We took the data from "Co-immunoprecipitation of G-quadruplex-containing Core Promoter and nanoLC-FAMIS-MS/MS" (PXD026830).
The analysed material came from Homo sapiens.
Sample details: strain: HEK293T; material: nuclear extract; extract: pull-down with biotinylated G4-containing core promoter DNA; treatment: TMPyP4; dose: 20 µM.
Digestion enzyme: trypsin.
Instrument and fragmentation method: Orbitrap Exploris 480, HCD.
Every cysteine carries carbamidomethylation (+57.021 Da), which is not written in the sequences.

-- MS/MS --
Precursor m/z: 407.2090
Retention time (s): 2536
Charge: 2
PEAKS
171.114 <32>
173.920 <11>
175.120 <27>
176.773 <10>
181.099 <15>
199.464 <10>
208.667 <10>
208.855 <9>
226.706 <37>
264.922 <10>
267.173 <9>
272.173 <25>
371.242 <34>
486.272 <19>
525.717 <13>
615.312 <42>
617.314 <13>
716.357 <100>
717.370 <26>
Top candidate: PTEDVPR (almost certain)
Precursor error: +0.8 ppm
Matched intensity: 65%
Cleavages seen: 6 of 6
Source protein: Large ribosomal subunit protein eL6 (RPL6, Q02878)
Protein positions: 117-123
Species: Homo sapiens
Observed mass: 812.403 Da
Cleavage: one end was not made by the enzyme
Order not fixed by the main ion series: none
Identified fragments:
171.114  a2+
175.120  y1+
181.099  b2-H2O+
272.173  y2+
371.242  y3+
486.272  y4+
615.312  y5+
716.357  y6+